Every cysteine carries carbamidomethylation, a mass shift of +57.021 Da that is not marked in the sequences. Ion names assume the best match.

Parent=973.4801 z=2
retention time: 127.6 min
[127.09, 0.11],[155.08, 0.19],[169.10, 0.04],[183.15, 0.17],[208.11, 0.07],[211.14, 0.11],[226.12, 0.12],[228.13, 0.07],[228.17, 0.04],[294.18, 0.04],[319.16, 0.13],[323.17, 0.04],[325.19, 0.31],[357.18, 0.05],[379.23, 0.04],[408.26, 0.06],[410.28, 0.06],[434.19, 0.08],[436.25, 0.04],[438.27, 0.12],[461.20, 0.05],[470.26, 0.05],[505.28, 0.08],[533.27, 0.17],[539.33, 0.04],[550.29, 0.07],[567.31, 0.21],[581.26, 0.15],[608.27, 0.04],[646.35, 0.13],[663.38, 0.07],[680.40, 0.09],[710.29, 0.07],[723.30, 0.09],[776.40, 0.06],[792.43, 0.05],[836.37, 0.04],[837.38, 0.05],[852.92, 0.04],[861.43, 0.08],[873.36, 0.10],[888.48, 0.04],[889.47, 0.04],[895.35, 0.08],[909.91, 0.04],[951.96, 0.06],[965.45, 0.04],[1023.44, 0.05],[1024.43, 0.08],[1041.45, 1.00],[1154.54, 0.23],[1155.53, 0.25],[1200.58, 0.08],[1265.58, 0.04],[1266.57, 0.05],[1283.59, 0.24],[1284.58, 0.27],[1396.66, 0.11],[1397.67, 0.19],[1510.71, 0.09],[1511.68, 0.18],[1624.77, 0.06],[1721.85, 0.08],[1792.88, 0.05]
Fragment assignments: 319.16 is y3 +GDK, 434.19 is y4 +D, 581.26 is y5 +F, 710.29 is y6 +E, 873.36 is y7 +Y, 1041.45 is y9 +PA, 1154.54 is y10 +I, 1283.59 is y11 +E, 1396.66 is y12 +L, 1510.71 is y13 +N, 155.08 is b2 +GP, 226.12 is b3 +A, 323.17 is b4 +P, 436.25 is b5 +L, 550.29 is b6 +N, 663.38 is b7 +L, 792.43 is b8 +E, 1023.44 is y9-H2O, 1024.43 is y9-NH3, 1265.58 is y11-H2O, 1266.57 is y11-NH3, 208.11 is b3-H2O, 533.27 is b6-NH3, 646.35 is b7-NH3, 888.48 is b9-NH3, 127.09 is a2, 408.26 is a5, 169.10 is internal-PA, 183.15 is internal-PL-CO, 211.14 is internal-PL, 228.13 is internal-LN, 325.19 is internal-PLN, 357.18 is internal-NLE, 379.23 is internal-PAPL, 438.27 is internal-PLNL, 461.20 is internal-PAYE, 567.31 is internal-PLNLE, 608.27 is internal-PAYEF, 680.40 is internal-PLNLEI, 723.30 is internal-PAYEFD, 1155.53 is y10 iso1
Peptide call: GPAPLNLEIPAYEFDGDK
Conf.: 99%
Alternatives: none found
Formula: C89H132N20O29
Calculated monoisotopic mass: 1944.9469 Da
Mass error: -0.6 ppm
Intensity explained: 75%
Bond coverage: 13 of 17
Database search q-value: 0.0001
Protein match: Cytochrome b-c1 complex subunit Rieske, mitochondrial (RIP1, P08067)
Residues the ladder does not order: G1-P2, P10-A11, G16-K18

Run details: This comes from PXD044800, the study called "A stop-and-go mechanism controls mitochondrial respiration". Origin (species): Saccharomyces cerevisiae. Experimental condition: material: mitochondria. enzyme=trypsin. Instrument | Orbitrap Exploris 480.